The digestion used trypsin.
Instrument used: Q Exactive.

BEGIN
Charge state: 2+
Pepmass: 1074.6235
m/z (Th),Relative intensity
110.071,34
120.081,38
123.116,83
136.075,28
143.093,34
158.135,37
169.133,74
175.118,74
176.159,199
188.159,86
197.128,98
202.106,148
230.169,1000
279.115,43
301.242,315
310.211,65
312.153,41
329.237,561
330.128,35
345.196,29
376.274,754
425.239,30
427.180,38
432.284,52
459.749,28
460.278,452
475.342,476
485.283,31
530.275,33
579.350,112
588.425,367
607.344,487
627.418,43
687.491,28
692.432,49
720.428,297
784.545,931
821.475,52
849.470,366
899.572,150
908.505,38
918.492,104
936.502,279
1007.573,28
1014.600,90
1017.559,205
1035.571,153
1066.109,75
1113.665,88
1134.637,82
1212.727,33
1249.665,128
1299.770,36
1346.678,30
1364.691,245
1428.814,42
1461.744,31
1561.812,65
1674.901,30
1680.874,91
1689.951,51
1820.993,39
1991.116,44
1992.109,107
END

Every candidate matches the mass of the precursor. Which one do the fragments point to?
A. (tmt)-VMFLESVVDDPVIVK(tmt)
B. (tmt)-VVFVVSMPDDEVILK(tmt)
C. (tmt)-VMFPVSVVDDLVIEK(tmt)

A.

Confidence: near certain, 99%
Assigned peaks:
- 376.274: y1
- 475.342: y2
- 588.425: y3
- 687.491: y4
- 784.545: y5
- 899.572: y6
- 1014.600: y7
- 1113.665: y8
- 1212.727: y9
- 1299.770: y10
- 1428.814: y11
- 329.237: b1
- 460.278: b2
- 607.344: b3
- 720.428: b4
- 849.470: b5
- 936.502: b6
- 1035.571: b7
- 1134.637: b8
- 1249.665: b9
- 1364.691: b10
- 1461.744: b11
- 918.492: b6-H2O
- 1017.559: b7-H2O
- 1346.678: b10-H2O
- 301.242: a1
- 432.284: a2
- 579.350: a3
- 692.432: a4
- 821.475: a5
- 908.505: a6
- 1007.573: a7
- 1066.109: precursor-NH3++
- 169.133: int PV-CO
- 197.128: int PV
- 279.115: int MF
- 310.211: int PVI
- 312.153: int DPV
- 330.128: int VDD
- 425.239: int DPVI
- 427.180: int VDDP
- 120.081: imm. F
- 230.169: intact tag